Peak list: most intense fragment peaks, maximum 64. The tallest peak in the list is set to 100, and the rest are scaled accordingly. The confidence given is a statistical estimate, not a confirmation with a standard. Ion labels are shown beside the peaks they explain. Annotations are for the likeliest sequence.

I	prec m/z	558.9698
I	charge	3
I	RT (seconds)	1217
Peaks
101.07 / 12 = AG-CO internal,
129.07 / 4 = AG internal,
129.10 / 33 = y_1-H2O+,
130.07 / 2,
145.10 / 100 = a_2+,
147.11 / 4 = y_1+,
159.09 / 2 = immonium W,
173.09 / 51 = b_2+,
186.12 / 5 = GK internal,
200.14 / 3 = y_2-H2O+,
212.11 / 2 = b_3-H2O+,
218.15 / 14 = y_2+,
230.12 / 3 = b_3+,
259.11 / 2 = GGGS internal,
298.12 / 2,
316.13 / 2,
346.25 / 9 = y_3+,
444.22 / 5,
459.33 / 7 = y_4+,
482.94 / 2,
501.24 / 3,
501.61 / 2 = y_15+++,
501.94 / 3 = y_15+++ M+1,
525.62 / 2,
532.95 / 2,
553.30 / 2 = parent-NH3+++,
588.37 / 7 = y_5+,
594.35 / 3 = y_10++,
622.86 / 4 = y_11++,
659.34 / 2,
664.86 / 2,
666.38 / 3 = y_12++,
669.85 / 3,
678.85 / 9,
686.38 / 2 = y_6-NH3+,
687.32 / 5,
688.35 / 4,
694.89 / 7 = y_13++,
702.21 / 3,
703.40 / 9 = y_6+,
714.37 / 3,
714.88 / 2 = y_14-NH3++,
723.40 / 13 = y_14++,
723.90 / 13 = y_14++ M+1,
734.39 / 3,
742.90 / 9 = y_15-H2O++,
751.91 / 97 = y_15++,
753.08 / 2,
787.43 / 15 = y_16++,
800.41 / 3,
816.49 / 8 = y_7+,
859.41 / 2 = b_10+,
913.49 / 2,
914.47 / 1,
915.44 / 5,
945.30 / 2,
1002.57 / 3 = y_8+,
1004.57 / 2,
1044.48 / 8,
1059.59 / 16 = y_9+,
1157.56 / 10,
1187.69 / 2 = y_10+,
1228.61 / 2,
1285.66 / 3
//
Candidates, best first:
- TAGGGSGKGWLDEIKAK, secure, 99%
Elemental formula: C73H119N21O24
Precursor error: +8.3 ppm
Matched intensity: 84%
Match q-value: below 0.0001

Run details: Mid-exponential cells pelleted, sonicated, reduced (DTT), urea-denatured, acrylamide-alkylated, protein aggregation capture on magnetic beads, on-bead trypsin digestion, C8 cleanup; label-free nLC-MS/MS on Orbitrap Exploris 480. Recorded for this sample: material: cells; genotype: wild type; treatment: electron donor: ethanol; dose: 20 mM; medium: sulfate basal medium with cobalt and vitamin B12; time: mid-exponential phase. Proteins were subjected to digestion with trypsin. Acquired on Orbitrap Exploris 480 with HCD.